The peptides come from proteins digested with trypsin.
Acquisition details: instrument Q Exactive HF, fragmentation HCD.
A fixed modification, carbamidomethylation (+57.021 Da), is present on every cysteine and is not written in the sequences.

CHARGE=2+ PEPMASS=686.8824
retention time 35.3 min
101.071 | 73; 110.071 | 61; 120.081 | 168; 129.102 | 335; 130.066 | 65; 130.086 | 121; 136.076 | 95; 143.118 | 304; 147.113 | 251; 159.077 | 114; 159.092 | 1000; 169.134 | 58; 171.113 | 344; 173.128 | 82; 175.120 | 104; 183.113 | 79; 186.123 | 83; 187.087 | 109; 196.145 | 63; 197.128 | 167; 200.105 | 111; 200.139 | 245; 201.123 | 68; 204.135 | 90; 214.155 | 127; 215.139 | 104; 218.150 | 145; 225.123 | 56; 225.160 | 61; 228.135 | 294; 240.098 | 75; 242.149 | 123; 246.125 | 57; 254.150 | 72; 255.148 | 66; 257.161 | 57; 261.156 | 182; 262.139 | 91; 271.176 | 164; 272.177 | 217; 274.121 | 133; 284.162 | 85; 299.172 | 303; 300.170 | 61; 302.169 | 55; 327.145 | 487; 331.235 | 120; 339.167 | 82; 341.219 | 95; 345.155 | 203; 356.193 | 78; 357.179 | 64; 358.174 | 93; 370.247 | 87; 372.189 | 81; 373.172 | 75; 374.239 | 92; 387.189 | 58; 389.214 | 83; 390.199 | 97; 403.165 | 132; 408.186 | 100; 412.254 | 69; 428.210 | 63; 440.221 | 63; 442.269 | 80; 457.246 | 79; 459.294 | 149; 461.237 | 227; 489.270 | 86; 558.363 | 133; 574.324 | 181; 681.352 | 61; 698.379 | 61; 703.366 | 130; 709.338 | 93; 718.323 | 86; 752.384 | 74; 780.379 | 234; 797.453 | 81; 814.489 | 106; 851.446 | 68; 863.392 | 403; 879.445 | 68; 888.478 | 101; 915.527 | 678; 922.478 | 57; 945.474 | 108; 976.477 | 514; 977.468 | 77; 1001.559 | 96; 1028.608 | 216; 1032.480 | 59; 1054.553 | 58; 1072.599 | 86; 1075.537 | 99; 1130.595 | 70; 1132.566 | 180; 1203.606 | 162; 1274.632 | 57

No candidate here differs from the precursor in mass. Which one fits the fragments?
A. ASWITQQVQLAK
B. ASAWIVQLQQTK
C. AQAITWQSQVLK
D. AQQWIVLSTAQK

The answer is A. b and y ions matched in the spectrum: 10 for A, 2 for B, 3 for C and 2 for D.

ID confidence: 0.99
Annotation: 101.071 = Imm-Q, 129.102 = y1-H2O, 130.086 = y1-NH3, 147.113 = y1, 159.077 = b2, 159.092 = Imm-W, 200.139 = y2-H2O, 201.123 = y2-NH3, 218.150 = y2, 327.145 = b3-H2O, 331.235 = y3, 341.219 = internal-VQL, 345.155 = b3, 356.193 = internal-QQV, 358.174 = internal-TQQ, 412.254 = internal-VQLA, 442.269 = y4-NH3, 459.294 = y4, 558.363 = y5, 797.453 = y7-NH3, 814.489 = y7, 915.527 = y8, 1028.608 = y9
Another precursor seems to contribute: VAAGVLCELAQDK, charge 2, m/z 687.36; its peaks: 171.113 = b2, 242.149 = b3, 262.139 = y2, 299.172 = b4, 390.199 = y3, 461.237 = y4, 574.324 = y5, 703.366 = y6, 863.392 = y7, 976.477 = y8, 1132.566 = y10, 1203.606 = y11